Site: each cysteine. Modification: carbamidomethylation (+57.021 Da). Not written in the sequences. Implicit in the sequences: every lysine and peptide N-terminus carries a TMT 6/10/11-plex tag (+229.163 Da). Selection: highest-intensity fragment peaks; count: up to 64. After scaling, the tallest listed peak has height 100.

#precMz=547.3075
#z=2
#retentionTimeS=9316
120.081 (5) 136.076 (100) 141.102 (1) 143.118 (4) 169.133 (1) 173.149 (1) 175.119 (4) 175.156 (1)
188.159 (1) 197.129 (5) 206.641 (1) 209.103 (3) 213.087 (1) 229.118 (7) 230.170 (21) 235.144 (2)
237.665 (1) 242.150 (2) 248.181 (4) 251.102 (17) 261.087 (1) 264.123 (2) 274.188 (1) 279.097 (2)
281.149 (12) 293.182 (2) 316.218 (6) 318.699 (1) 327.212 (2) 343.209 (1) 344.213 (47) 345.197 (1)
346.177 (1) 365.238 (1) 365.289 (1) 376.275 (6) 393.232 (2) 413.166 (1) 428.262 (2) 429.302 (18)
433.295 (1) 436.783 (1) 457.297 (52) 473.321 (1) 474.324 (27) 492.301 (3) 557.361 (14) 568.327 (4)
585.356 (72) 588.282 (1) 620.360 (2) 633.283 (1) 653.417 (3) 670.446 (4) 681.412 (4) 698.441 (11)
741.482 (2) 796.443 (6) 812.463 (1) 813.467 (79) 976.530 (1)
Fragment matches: [(281.149, "y(2)"), (344.213, "b(1)"), (457.297, "b(2)"), (585.356, "b(3)"), (698.441, "b(4)"), (813.467, "b(5)"), (976.530, "b(6)"), (568.327, "b(3)-NH3"), (681.412, "b(4)-NH3"), (796.443, "b(5)-NH3"), (316.218, "a(1)"), (429.302, "a(2)"), (557.361, "a(3)"), (670.446, "a(4)"), (229.118, "int(LD)"), (242.150, "int(LQ)"), (251.102, "int(DY-CO)"), (279.097, "int(DY)"), (136.076, "imm Y"), (230.170, "cleaved tag")]
Best match: NLQLDYV (98%)
PTMs: only the fixed ones
Molecular formula: C47[13C]4H81N10[15N]O15
Bond coverage: 6 of 6
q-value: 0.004
Observed mass: 1092.600 Da
Residues whose order the peaks leave open: none

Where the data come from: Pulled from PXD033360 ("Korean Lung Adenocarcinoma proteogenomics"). The sample was obtained from Homo sapiens. Experimental condition: material: lung tissue; clinical group: never-smoker lung adenocarcinoma without EGFR or ALK alteration; extract: tryptic peptides, high-pH reversed-phase fraction, global proteome; fraction: 10. The peptides result from digestion with trypsin. Spectra from Q Exactive, fragmentation method HCD.